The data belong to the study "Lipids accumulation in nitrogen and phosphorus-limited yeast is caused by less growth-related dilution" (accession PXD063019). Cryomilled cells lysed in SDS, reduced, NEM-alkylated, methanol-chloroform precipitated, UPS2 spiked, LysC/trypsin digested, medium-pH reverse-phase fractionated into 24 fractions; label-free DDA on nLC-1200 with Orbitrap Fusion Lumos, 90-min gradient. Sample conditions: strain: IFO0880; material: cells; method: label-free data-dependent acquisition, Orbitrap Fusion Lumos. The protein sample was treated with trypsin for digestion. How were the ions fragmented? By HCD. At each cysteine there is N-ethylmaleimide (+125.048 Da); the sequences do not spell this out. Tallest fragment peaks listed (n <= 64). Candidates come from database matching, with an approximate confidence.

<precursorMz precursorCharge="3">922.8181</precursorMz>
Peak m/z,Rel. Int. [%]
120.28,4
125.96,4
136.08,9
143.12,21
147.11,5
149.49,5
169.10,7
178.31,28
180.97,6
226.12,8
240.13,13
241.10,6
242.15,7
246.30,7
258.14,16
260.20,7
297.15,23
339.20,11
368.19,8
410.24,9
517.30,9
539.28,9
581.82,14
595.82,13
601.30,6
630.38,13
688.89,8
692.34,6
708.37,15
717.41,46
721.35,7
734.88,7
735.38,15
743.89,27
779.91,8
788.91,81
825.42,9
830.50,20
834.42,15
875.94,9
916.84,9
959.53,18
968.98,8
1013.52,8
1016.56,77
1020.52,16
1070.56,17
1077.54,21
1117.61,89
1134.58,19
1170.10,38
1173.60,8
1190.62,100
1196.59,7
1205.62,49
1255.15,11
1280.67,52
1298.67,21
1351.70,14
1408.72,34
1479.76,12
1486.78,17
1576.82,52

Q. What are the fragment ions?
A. y1 147.11; y2 260.20; y4 517.30; y5 630.38; y6 717.41; y7 830.50; y8 959.53; y9 1016.56; y10 1117.61; y11 1280.67; y12 1351.70; y13 1408.72; y14 1479.76; y15 1576.82; y15^2 788.91; y19^2 1013.52; y20^2 1070.56; y21^2 1134.58; y22^2 1170.10; y23^2 1205.62; y24^2 1255.15; y25^2 1298.67; b3 258.14; b11 1077.54; b11^2 539.28; b12 1190.62; b12^2 595.82; b15^2 708.37; b16 1486.78; b16^2 743.89; b17^2 825.42; b18^2 875.94; b20^2 968.98; y15-H2O^2 779.91; b3-H2O 240.13; b4-H2O 339.20; b5-H2O 410.24; b12-NH3 1173.60; b16-H2O^2 734.88; b16-NH3^2 735.38; a2 143.12; PA internal 169.10; PAG internal 226.12; QL internal 242.15; PAGA internal 297.15; Imm-Y 136.08

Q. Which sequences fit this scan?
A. GISVAAQNAHQLPAGAYTGEISLEQLK
Confidence in the match: high

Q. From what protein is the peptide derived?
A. Triosephosphate isomerase (Rt10032_c12g4957, A0A511KKN4, Rhodotorula toruloides), residues 58 to 84; the same sequence is also encoded elsewhere (other genes: 1).

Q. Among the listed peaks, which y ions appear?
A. y1, y2, y4, y5, y6, y7, y8, y9, y10, y11, y12, y13, y14, y15, y19, y20, y21, y22, y23, y24 and y25.

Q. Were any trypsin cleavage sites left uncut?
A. No.

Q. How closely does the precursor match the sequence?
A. The error is -0.8 ppm relative to the theoretical m/z of 922.8189.